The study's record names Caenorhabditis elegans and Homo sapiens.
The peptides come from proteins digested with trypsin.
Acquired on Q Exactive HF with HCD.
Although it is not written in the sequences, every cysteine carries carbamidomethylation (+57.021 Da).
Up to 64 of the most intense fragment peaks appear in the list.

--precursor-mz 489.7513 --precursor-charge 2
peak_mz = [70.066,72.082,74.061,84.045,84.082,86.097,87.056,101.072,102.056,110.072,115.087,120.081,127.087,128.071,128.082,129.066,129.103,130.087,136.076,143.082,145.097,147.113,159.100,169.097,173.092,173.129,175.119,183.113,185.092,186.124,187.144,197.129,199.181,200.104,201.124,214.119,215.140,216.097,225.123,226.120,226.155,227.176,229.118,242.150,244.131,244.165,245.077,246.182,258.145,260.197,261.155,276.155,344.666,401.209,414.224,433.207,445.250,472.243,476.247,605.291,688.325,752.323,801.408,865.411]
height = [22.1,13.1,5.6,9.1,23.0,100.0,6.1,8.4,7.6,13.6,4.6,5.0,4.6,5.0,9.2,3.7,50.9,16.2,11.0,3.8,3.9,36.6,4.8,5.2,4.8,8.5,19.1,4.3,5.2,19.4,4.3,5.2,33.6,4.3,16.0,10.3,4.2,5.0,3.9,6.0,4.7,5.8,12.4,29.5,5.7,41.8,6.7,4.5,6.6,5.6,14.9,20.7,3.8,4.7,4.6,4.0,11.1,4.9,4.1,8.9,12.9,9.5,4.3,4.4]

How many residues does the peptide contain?
A total of 8 residues.

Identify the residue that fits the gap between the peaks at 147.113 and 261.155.
The interval measures 114.042 and matches asparagine (N), residue mass 114.043.

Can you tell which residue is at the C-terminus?
K = lysine.

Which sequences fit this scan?
ILM(+15.99)ENTNK 99%

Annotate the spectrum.
mz,ion
74.061,Imm-T
84.045,Imm-E-H2O
84.082,Imm-K-NH3
86.097,Imm-L/I
87.056,Imm-N
102.056,Imm-E
129.103,y_1-H2O
130.087,y_1-NH3
147.113,y_1
199.181,a_2
227.176,b_2
244.131,y_2-NH3
261.155,y_2
401.209,y_7-CH4SO 2+
433.207,y_7 2+
476.247,y_4
605.291,y_5
688.325,y_6-CH4SO
752.323,y_6
801.408,y_7-CH4SO
865.411,y_7

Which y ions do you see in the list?
y1, y2, y4, y5, y6 and y7.

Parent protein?
Glutathione S-transferase kappa 1 (gstk-1, Q09652, Caenorhabditis elegans), residues 165 to 172.

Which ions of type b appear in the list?
b2.

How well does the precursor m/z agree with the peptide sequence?
Since the calculated m/z is 489.7499, the error works out to +2.9 ppm.